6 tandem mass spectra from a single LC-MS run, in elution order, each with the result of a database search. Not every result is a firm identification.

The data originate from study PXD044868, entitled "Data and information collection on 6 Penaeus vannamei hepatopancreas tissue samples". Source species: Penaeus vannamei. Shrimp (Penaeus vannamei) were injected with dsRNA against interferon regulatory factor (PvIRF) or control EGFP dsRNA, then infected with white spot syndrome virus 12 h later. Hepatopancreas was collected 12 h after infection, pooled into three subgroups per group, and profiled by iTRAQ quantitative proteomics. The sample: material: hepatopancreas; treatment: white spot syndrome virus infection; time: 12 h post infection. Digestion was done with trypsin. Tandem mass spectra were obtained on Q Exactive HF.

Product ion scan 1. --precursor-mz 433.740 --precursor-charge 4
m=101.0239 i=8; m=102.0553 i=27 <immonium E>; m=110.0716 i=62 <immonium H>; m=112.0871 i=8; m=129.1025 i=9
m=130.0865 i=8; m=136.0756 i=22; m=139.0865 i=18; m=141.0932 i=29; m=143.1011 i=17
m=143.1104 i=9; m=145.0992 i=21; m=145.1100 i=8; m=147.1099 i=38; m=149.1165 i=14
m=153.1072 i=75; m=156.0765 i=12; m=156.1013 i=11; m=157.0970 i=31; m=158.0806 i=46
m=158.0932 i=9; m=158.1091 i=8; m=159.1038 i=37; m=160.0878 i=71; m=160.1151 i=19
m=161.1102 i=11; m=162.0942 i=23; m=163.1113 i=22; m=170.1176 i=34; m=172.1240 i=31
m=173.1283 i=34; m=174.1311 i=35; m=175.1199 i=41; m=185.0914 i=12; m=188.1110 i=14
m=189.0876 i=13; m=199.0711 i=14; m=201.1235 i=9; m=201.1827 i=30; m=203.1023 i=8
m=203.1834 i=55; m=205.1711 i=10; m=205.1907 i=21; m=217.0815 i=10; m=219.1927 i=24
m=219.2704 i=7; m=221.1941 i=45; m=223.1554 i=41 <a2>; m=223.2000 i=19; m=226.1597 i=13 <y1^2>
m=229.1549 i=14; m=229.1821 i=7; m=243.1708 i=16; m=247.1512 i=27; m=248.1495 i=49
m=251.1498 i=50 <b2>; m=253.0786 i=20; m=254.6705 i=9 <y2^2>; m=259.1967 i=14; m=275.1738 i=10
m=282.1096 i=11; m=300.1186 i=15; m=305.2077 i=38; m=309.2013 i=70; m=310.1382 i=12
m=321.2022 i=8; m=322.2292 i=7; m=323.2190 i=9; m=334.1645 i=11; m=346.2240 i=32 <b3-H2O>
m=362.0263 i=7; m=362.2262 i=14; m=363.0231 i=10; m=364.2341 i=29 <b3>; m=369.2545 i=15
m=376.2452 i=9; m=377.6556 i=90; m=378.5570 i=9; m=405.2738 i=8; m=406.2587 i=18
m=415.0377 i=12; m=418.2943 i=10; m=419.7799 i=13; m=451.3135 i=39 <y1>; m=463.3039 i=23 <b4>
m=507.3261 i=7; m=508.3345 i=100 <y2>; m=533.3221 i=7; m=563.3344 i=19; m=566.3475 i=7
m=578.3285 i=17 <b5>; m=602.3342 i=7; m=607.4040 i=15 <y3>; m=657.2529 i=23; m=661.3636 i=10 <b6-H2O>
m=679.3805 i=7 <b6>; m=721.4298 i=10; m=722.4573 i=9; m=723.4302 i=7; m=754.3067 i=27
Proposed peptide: HILVDTEDTTVGK[iTRAQ8plex]
Estimated probability: 99%
Organism: Penaeus vannamei

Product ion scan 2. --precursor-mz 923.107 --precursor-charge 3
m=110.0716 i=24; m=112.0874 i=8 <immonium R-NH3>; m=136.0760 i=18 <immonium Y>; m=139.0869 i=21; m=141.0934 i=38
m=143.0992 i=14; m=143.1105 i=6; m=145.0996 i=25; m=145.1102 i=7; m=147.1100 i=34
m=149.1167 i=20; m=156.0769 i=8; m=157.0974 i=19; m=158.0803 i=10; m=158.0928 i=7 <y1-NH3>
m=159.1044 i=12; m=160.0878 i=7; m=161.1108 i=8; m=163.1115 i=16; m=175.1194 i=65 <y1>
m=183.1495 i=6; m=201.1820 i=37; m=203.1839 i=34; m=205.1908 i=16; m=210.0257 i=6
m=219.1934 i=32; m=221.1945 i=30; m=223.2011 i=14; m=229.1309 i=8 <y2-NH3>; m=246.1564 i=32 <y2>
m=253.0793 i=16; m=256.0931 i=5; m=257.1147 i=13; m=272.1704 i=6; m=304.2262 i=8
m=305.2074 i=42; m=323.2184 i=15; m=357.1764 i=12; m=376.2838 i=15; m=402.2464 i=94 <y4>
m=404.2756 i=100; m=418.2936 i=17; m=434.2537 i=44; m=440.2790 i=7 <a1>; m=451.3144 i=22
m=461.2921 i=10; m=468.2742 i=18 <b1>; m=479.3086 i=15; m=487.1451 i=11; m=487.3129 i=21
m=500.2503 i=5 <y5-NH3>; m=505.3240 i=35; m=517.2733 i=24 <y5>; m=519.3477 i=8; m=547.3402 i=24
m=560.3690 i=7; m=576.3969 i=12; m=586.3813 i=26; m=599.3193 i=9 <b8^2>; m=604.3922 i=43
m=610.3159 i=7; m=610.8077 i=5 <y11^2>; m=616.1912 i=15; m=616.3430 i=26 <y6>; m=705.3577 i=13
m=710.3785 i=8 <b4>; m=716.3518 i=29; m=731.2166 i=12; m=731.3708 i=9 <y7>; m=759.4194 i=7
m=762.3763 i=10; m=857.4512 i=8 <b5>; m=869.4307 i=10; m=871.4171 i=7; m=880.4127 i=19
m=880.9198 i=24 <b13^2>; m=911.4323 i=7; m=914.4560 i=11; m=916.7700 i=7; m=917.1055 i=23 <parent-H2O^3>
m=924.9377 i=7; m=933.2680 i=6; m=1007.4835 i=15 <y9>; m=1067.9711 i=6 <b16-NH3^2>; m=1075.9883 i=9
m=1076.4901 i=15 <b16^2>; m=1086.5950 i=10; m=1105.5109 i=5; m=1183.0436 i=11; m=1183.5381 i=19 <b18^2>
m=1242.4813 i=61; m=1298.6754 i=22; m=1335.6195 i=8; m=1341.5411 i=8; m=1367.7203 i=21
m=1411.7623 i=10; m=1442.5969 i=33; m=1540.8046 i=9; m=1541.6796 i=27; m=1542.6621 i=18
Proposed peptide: [iTRAQ8plex]-YGGQFPSRPDNVNFEDVDGVAR and an aluminium ion in place of three protons (+23.958 Da), position not fixed by the fragments
Estimated probability: 90%

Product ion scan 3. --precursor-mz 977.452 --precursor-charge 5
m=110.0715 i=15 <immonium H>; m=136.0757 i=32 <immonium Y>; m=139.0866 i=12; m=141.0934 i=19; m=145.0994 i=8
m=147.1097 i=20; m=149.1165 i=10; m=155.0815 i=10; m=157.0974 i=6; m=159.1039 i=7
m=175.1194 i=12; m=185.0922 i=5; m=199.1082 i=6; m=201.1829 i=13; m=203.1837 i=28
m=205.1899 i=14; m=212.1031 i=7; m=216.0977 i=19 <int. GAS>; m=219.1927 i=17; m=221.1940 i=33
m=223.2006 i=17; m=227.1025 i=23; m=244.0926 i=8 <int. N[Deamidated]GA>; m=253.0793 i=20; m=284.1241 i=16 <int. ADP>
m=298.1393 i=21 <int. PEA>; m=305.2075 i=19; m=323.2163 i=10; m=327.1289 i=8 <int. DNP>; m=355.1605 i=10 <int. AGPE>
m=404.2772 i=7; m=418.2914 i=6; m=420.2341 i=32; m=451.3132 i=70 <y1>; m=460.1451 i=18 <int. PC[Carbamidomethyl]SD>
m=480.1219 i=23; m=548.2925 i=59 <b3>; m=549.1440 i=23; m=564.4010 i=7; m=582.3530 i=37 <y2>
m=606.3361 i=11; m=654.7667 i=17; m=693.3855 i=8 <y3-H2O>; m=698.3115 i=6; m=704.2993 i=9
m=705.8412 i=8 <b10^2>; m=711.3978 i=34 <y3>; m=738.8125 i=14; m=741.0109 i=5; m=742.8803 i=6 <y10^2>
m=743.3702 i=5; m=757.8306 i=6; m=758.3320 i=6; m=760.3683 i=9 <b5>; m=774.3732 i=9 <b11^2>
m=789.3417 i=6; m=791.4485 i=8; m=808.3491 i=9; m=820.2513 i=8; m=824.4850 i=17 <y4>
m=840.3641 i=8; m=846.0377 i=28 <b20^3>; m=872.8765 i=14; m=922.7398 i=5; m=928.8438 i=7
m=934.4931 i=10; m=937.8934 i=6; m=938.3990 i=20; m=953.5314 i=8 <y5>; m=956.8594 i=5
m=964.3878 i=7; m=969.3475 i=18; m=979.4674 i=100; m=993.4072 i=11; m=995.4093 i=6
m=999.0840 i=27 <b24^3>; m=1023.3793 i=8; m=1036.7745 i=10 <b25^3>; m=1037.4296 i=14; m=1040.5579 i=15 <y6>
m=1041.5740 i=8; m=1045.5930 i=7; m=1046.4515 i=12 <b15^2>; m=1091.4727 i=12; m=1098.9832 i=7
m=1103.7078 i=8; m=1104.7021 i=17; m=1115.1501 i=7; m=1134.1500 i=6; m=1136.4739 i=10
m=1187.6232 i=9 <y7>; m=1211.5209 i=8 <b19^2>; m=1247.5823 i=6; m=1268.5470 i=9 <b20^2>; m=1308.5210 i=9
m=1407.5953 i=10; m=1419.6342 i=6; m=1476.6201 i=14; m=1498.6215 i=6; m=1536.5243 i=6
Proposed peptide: [iTRAQ8plex]-GADPN[Deamidated]RNWGHHWNEN[Deamidated]GASDNPC[Carbamidomethyl]SDIYAGPEAFSEIEMK[iTRAQ8plex]
Estimated probability: 65%
Alternative assignments: [iTRAQ8plex]-GADPN[Deamidated]RNWGHHWN[Deamidated]ENGASDNPC[Carbamidomethyl]SDIYAGPEAFSEIEMK[iTRAQ8plex] (10%); [iTRAQ8plex]-GADPNRN[Deamidated]WGHHWNEN[Deamidated]GASDNPC[Carbamidomethyl]SDIYAGPEAFSEIEMK[iTRAQ8plex] (10%); none of these (15%)

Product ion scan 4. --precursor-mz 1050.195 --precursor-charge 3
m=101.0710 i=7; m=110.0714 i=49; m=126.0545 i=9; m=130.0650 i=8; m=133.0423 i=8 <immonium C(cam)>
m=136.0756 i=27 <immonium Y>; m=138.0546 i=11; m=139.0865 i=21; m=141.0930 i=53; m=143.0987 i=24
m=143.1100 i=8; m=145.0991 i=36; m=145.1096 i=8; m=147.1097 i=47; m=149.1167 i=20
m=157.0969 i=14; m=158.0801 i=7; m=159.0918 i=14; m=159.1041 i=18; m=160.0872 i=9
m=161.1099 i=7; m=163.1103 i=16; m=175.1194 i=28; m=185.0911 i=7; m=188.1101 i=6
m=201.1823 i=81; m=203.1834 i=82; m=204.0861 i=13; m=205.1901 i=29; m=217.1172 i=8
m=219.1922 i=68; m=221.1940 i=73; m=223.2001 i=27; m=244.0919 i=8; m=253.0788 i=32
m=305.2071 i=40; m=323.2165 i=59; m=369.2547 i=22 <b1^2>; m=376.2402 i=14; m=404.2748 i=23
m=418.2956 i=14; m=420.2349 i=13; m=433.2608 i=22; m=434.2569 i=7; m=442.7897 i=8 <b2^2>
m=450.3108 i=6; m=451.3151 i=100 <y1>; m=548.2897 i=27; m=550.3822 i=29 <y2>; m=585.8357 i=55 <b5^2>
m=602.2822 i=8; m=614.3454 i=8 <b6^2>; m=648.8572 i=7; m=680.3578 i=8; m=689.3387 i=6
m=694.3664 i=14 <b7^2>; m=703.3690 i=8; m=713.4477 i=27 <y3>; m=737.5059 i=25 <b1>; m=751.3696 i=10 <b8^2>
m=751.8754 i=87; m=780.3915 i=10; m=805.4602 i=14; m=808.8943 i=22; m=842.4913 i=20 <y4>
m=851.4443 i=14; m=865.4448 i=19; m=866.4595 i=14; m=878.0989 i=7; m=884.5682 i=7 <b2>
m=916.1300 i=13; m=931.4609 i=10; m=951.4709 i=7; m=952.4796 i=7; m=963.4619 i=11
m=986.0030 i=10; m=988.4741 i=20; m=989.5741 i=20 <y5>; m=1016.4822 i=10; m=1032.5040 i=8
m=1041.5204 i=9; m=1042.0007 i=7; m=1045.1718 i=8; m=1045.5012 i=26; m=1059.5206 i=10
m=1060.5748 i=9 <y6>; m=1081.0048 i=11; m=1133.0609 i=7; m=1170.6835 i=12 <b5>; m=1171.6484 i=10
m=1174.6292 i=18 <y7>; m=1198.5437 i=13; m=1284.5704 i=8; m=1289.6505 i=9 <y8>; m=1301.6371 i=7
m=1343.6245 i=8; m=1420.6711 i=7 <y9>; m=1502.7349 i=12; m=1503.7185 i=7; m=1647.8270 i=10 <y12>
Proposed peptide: [iTRAQ8plex]-K[iTRAQ8plex]FGNN[Deamidated]GC[Carbamidomethyl]NGGLMDNAFEYVK[iTRAQ8plex]
Estimated probability: 95%
Organism: Penaeus vannamei

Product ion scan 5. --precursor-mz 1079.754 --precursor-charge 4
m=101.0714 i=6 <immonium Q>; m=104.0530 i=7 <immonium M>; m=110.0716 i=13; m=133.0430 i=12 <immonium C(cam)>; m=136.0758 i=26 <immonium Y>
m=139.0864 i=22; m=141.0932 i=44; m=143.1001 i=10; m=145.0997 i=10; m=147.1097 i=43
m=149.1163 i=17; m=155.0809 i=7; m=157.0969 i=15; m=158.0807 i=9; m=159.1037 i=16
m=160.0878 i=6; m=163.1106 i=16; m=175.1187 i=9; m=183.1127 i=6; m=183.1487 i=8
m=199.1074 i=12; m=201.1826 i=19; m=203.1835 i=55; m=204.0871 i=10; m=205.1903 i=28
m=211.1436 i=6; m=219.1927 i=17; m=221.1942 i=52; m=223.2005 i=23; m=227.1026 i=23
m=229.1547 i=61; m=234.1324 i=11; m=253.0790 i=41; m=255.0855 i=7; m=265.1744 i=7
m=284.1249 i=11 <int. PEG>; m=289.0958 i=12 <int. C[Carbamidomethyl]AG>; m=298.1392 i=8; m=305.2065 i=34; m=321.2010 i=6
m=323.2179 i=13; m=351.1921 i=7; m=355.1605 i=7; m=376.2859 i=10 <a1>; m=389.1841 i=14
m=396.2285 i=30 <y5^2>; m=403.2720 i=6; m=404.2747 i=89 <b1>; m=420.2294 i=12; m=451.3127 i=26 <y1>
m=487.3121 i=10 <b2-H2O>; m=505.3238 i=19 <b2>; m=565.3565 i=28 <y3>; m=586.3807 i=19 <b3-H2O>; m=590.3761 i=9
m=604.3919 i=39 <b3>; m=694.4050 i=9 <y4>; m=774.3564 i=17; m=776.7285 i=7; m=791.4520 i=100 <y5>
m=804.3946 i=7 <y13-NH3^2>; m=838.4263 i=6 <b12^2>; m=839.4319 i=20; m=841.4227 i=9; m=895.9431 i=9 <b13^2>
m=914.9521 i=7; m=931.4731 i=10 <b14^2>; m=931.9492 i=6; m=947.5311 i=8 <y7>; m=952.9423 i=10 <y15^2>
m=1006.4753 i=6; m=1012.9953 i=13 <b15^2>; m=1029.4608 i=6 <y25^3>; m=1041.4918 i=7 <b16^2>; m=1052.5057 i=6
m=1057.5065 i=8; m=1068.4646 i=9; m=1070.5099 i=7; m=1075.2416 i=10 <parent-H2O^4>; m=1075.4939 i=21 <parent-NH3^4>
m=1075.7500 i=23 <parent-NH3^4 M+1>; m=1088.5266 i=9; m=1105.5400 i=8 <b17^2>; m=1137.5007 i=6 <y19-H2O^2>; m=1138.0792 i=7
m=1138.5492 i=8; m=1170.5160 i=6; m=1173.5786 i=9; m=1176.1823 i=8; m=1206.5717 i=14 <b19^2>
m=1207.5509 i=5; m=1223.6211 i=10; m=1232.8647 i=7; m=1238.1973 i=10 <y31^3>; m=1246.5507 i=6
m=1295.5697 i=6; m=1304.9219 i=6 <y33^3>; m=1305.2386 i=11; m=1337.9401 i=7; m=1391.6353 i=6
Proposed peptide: [iTRAQ8plex]-VTVPIVSDDEC[Carbamidomethyl]RDAYGQSDIEDSMIC[Carbamidomethyl]AGVPEGGK[iTRAQ8plex] with a calcium ion in place of two protons (+37.947 Da) (unlocalised)
Estimated probability: 40%
Alternative assignments: none of these (60%)

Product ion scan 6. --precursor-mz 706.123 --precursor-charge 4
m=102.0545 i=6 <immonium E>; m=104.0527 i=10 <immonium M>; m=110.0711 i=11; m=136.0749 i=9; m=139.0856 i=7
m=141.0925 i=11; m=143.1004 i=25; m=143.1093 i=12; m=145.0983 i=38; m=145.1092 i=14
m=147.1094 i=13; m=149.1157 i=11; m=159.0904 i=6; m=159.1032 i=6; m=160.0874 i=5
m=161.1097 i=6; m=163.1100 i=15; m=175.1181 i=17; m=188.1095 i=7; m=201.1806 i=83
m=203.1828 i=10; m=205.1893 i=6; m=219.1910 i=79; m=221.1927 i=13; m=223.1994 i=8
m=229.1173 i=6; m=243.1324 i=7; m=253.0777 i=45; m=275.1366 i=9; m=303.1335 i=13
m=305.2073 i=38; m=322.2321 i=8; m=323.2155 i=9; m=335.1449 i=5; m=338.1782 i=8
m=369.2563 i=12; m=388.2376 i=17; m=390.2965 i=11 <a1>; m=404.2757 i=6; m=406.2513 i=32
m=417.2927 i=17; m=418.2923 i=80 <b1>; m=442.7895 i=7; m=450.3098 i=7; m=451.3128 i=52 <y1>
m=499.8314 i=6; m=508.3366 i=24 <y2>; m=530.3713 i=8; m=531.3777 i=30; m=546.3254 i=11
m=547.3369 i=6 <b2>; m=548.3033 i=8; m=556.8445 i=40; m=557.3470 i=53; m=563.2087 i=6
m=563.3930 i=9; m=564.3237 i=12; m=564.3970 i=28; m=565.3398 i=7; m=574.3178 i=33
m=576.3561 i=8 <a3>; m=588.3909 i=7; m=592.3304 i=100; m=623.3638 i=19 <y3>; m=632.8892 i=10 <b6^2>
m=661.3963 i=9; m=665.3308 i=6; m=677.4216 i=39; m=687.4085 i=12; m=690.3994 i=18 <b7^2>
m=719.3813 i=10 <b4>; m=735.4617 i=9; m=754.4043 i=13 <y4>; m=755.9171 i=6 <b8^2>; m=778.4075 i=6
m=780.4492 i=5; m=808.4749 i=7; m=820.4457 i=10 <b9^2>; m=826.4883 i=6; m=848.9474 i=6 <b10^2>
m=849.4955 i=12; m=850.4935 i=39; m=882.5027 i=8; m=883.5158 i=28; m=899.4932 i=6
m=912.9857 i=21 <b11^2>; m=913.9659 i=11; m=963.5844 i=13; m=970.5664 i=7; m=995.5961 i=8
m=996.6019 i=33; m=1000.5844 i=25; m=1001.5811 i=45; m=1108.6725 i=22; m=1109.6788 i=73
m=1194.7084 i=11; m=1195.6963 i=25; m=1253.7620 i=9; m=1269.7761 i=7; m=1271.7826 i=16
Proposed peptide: [iTRAQ8plex]-LEGDLK[iTRAQ8plex]DMEGQLEMN[Deamidated]GK[iTRAQ8plex] as its M+1 isotope
Estimated probability: 75%
Alternative assignments: [iTRAQ8plex]-LEGDLK[iTRAQ8plex]DMEGQ[Deamidated]LEMN[Deamidated]GK[iTRAQ8plex] (10%); none of these (15%)
Organism: Penaeus vannamei